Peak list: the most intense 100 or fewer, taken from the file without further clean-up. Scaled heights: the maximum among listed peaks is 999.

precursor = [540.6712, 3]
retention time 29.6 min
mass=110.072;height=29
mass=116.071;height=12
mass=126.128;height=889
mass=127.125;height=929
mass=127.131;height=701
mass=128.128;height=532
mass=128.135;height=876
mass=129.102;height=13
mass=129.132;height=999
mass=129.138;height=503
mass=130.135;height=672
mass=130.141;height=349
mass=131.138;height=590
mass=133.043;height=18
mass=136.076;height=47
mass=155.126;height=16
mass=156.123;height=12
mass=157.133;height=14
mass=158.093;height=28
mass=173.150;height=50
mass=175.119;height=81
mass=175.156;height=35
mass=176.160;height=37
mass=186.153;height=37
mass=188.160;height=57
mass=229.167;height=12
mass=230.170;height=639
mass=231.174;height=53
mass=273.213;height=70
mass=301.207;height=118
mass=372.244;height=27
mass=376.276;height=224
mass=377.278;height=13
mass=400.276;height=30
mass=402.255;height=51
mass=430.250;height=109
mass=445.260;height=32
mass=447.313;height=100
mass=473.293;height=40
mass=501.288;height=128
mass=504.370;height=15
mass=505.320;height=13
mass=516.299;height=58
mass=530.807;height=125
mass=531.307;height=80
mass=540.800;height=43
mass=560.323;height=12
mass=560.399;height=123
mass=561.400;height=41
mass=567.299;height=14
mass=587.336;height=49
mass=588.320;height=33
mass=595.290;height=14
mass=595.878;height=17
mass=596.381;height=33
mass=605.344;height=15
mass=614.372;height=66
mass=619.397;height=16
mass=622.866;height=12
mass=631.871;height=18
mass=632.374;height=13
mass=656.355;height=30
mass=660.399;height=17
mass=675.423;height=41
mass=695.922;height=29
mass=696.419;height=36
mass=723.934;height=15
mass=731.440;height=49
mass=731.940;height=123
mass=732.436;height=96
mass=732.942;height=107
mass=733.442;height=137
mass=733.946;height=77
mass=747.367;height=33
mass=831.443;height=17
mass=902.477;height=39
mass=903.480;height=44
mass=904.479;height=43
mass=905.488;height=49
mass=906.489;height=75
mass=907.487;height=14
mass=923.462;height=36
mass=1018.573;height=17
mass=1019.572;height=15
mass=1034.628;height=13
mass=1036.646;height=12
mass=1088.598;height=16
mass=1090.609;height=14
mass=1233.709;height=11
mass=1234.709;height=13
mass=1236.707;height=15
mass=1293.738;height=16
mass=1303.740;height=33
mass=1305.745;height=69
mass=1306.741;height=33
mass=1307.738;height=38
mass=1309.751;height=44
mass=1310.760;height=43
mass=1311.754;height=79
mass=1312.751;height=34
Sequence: [TMT6plex]-AEASK[TMT6plex]DIAK[TMT6plex] [99%]
Modifications: a TMT 6/10/11-plex tag on the N-terminus, a TMT 6/10/11-plex tag on K5 and a TMT 6/10/11-plex tag on K9; Chemical formula: C63[13C]12H129N14[15N]3O21; Matched intensity: 78%; Bond coverage: 8 of 8; From protein: Titin (Ttn, A2ASS6); Organism: Mus musculus; Neutral mass: 1618.992 Da; Order taken from the database: none
Assigned peaks: 129.132 reporter, 127.125 reporter, 126.128 reporter, 128.135 reporter, 127.131 reporter, 130.135 reporter, 230.170 whole tag, 131.138 reporter, 128.128 reporter, 129.138 reporter, 130.141 reporter, 376.276 y1, 501.288 b3, 530.807 b6^2, 560.399 y3, 301.207 b1, 430.250 b2, 447.313 y2, 531.307 b6^2 isotope, 273.213 a1, 231.174 whole tag isotope, 402.255 a2, 561.400 y3 isotope, 675.423 y4, 473.293 b5^2, 588.320 b4, 660.399 y8^2, 595.878 y7^2, 377.278 y1 isotope, 622.866 b8^2, 560.323 a4

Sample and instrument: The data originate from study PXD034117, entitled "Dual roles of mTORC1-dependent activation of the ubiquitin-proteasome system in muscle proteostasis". The sample was prepared from Mus musculus. Conditions of this sample: material: skeletal muscle. Proteolysis: trypsin. Acquired on Q Exactive HF.